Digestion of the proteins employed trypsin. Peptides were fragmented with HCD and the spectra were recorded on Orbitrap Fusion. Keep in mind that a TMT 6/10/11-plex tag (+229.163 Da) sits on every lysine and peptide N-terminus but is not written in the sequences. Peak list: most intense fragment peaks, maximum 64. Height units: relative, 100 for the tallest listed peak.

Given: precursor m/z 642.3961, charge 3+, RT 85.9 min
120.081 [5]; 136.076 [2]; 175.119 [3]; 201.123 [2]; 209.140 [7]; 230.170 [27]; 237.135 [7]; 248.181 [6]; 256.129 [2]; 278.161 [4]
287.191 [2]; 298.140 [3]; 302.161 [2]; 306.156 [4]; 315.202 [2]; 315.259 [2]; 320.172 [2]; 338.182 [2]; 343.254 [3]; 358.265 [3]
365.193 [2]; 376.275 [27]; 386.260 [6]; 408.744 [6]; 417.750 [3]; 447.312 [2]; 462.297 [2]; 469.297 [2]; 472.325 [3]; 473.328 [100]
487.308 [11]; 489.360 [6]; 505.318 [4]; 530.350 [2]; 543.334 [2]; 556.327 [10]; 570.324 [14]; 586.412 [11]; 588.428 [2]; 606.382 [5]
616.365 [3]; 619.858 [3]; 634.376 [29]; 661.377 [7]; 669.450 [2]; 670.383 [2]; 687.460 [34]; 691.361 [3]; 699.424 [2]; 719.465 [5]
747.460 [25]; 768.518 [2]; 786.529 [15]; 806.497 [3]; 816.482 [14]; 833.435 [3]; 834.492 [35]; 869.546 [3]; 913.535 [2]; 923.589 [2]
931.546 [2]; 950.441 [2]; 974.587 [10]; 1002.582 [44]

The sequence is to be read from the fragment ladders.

The precursor m/z of 642.3961 at charge 3+ translates to a neutral mass of 1924.166 Da.

The y series goes from the C-terminus, and its starting value is water plus a proton (19.018):
y1 376.275: +357.257 = K(+229.16)
y2 473.328: +97.053 = P
y3 586.412: +113.084 = L/I
y4 687.460: +101.048 = T
y5 786.529: +99.069 = V
y6 923.589: +137.060 = H
Final y -> MH+: 1001.58 = an unresolved gap

The b series goes from the N-terminus, and its starting value is a proton (1.007):
b1 287.191: +286.184 = G with the terminal +229.16
b2 386.260: +99.069 = V
b3 487.308: +101.048 = T
b4 634.376: +147.068 = F
b5 747.460: +113.084 = L/I
b6 834.492: +87.032 = S
b7 931.546: +97.054 = P
b8 1002.582: +71.036 = A

GVTFISPAHVTLPK is the matched peptide, and its calculated mass is 1924.155 Da. The ladders do not distinguish L from I.

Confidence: high
Peak labels:
- y1, 376.275
- y2, 473.328
- y3, 586.412
- y4, 687.460
- y5, 786.529
- y6, 923.589
- y6++, 462.297
- b1, 287.191
- b2, 386.260
- b3, 487.308
- b4, 634.376
- b5, 747.460
- b6, 834.492
- b7, 931.546
- b8, 1002.582
- b9++, 570.324
- b10++, 619.858
- b11++, 670.383
- y4-H2O, 669.450
- y5-H2O, 768.518
- b3-H2O, 469.297
- b4-H2O, 616.365
- b6-H2O, 816.482
- b7-H2O, 913.535
- b11-H2O++, 661.377
- a2, 358.265
- a4, 606.382
- a5, 719.465
- a6, 806.497
- a8, 974.587
- internal-VT, 201.123
- internal-HV-CO, 209.140
- internal-HV, 237.135
- internal-SPA, 256.129
- internal-PAH, 306.156
- internal-HVT-H2O, 320.172
- internal-HVT, 338.182
- imm(F), 120.081
- intact tag, 230.170